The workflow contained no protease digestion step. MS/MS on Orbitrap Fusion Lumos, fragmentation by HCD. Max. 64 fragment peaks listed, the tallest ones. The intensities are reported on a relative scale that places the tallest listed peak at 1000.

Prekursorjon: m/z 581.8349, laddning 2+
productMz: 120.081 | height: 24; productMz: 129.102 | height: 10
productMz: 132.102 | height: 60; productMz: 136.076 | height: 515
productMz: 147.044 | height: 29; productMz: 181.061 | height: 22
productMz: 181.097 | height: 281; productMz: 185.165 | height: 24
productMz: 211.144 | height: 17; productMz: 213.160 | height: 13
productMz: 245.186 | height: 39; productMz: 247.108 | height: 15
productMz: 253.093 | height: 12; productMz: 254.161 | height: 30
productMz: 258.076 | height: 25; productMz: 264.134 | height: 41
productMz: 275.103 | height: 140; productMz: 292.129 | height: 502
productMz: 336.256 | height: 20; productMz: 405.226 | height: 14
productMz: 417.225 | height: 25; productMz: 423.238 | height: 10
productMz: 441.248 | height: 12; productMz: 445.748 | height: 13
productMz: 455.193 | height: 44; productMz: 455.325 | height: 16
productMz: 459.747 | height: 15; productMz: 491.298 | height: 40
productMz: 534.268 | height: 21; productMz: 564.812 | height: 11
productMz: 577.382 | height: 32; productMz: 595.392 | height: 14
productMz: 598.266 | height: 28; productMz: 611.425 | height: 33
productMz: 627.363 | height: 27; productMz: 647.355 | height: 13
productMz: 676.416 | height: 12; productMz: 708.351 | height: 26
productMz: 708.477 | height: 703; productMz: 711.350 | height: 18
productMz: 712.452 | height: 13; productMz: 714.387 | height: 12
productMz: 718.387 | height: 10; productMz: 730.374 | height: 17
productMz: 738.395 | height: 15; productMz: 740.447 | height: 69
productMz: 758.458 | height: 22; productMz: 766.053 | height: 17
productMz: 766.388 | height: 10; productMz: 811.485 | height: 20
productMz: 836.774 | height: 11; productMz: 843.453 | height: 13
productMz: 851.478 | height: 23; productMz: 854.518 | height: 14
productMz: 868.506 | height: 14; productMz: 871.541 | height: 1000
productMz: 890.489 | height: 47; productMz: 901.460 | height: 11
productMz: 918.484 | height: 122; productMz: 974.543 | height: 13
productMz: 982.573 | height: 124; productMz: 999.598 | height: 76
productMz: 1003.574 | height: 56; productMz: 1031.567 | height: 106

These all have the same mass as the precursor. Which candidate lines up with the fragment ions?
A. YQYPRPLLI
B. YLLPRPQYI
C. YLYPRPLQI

Candidate A.

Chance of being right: 99%
Annotated peaks:
| m/z | ion |
|---|---|
| 132.102 | y1 |
| 136.076 | Y immonium |
| 211.144 | int. PL |
| 245.186 | y2 |
| 254.161 | int. PR |
| 264.134 | a2 |
| 275.103 | b2-NH3 |
| 292.129 | b2 |
| 417.225 | int. YPR |
| 455.193 | b3 |
| 455.325 | y4 |
| 459.747 | b7^2 |
| 577.382 | int. PRPLL |
| 611.425 | y5 |
| 708.351 | b5 |
| 708.477 | y6 |
| 854.518 | y7-NH3 |
| 871.541 | y7 |
| 890.489 | a7 |
| 901.460 | b7-NH3 |
| 918.484 | b7 |
| 982.573 | y8-NH3 |
| 999.598 | y8 |
| 1003.574 | a8 |
| 1031.567 | b8 |